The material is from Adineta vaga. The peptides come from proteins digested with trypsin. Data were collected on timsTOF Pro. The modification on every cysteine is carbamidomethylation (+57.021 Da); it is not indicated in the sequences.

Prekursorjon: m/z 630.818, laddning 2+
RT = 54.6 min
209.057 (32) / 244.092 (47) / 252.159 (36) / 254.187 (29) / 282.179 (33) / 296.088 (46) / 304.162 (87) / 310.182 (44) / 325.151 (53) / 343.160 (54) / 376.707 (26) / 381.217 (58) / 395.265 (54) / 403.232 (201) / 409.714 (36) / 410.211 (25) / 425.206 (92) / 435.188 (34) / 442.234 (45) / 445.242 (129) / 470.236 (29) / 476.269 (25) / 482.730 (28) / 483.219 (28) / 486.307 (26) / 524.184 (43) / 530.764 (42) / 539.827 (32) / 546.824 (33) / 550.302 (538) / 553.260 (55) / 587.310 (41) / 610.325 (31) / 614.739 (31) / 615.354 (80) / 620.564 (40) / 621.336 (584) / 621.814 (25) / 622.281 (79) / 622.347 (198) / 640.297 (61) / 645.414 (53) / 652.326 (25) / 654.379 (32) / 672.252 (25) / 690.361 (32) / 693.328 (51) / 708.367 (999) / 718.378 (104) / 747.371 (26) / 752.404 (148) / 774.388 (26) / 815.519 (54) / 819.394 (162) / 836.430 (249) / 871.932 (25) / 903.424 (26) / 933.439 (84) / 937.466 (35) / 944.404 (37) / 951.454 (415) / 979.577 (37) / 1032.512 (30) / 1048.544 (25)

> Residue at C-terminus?
Arginine, written R.

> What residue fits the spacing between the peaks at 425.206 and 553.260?
The step is 128.054; glutamine (Q) has residue mass 128.059 and matches it.

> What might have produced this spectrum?
[Gln->pyro-Glu]-QVVDQSAFVER
Confidence: confident
Runners-up: n/a

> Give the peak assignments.
244.092 int(DQ), 282.179 a3, 304.162 y2, 310.182 b3, 343.160 int(VDQ), 403.232 y3, 409.714 y7-H2O^2, 410.211 y7-NH3^2, 425.206 b4, 442.234 int(VVDQ), 550.302 y4, 553.260 b5, 621.336 y5, 621.814 p-H2O^2, 622.281 b6-H2O, 640.297 b6, 690.361 y6-H2O, 693.328 b7-H2O, 708.367 y6, 819.394 y7-NH3, 836.430 y7, 933.439 y8-H2O, 951.454 y8, 1032.512 y9-H2O

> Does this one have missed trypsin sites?
None.

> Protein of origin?
Hsp82 (B3G402), residues 494 to 504 (not unique: other genes encoding it, 6).

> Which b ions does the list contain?
b3, b4, b5 and b6.